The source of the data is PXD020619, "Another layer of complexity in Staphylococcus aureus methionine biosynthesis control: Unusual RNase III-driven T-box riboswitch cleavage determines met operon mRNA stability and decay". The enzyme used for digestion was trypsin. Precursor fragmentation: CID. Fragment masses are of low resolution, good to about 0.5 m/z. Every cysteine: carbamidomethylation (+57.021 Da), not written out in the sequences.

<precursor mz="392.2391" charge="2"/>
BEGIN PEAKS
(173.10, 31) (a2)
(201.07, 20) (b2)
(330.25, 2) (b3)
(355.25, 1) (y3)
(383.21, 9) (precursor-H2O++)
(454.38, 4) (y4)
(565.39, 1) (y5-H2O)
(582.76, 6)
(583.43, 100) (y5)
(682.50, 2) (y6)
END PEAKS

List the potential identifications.
1. TVEVTVK(+8)	near certain

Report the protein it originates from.
Small ribosomal subunit protein uS11 (rpsK, A6QJ67), residues 81 to 87.

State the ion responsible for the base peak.
The annotation at m/z 583.43 is y5, which stands for the last 5 residues (EVTVK), charge 1+.